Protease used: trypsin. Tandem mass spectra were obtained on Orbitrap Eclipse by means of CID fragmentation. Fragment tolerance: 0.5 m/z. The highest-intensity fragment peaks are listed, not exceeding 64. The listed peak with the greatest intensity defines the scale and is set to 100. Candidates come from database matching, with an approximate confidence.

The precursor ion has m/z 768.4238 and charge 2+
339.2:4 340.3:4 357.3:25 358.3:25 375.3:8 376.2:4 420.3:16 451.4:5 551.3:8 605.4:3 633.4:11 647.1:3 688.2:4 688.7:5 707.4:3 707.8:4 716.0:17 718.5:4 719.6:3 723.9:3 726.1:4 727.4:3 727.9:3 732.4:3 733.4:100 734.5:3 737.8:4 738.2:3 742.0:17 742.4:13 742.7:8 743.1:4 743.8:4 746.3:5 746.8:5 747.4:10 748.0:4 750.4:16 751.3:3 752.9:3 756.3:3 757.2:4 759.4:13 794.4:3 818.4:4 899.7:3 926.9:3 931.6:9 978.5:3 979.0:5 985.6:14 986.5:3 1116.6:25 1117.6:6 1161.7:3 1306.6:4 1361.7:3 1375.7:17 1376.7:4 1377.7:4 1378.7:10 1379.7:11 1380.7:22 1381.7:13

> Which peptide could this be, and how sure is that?
(tmtpro)-DMPGLITETVR - 98%

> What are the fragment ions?
375.3 [y(3) +TVR]; 605.4 [y(5) +TE]; 718.5 [y(6) +I]; 985.6 [y(9) +PGL]; 1116.6 [y(10) +M]; 420.3 [b(1) +(tmtpro)-D]; 551.3 [b(2) +M]; 818.4 [b(5) +PGL]; 931.6 [b(6) +I]; 1161.7 [b(8) +TE]; 1361.7 [b(10) +TV]; 357.3 [y(3)-18]; 759.4 [p-18(2+)]; 986.5 [y(9) M+1]; 1117.6 [y(10) M+1]

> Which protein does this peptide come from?
Alpha-1,4-glucan:maltose-1-phosphate maltosyltransferase (glgE, A0A291QGE6), residues 362 to 372.